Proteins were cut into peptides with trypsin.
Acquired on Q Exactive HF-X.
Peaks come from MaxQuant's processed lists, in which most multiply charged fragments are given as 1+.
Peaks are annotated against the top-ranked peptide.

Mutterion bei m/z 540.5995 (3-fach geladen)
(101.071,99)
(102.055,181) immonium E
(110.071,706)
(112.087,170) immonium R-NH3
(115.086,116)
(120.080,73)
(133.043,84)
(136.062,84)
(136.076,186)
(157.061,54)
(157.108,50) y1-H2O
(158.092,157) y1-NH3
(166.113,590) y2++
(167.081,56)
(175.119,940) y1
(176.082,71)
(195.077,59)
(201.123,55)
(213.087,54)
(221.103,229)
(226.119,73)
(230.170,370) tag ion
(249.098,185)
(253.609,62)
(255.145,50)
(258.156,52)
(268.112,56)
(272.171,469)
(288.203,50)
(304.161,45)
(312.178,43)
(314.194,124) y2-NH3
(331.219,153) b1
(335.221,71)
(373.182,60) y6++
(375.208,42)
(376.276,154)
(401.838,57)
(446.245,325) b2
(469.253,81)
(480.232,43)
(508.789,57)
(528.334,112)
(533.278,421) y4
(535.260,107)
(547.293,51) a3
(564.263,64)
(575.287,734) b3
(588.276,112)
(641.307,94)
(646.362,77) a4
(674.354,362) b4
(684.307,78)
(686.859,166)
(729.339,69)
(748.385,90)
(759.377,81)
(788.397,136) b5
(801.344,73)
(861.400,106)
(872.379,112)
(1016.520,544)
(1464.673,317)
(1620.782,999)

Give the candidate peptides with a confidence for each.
{"[TMT6plex]-TDEVNSPDSDRR": 0.99}

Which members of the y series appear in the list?
y1, y2, y4 and y6.

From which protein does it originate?
SWI/SNF complex subunit SMARCC2 (SMARCC2, Q8TAQ2), residues 278 to 289.

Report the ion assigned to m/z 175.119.
Peak at m/z 175.119, assigned y1: the last residue (R), charge 1+.